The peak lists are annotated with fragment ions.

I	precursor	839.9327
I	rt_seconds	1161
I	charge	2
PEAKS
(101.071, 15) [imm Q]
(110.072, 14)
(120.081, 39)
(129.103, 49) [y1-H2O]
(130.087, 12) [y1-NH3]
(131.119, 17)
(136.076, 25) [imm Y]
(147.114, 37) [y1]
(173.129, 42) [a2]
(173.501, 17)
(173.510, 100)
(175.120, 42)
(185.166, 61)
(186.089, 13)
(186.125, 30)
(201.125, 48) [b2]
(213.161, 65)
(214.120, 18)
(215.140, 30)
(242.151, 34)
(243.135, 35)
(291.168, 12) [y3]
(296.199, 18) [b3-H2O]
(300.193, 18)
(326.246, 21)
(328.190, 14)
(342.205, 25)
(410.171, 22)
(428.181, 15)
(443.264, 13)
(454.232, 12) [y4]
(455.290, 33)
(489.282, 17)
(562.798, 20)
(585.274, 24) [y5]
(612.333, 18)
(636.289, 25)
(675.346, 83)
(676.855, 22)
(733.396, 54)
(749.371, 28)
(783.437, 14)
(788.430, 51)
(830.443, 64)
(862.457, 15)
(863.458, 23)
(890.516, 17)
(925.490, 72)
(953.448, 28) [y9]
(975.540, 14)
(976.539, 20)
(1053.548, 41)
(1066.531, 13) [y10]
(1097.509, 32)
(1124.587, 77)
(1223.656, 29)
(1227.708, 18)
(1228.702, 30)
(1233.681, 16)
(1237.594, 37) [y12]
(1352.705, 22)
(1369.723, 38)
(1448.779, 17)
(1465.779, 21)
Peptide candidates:
- VTLQGNLDPGVMYGSK: almost certain
Calculated monoisotopic mass: 1677.8396 Da
Mass error: +6.7 ppm
Protein: Uroporphyrinogen decarboxylase (HEM12, P32347)
Precursor neutral mass: 1677.851 Da

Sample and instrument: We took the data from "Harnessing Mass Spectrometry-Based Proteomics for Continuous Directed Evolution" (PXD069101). The sample was taken from Saccharomyces cerevisiae. Sample details: method: nano C18 LC, Orbitrap Fusion DDA, label-free. Protease for the digest: trypsin. Fragmentation | HCD.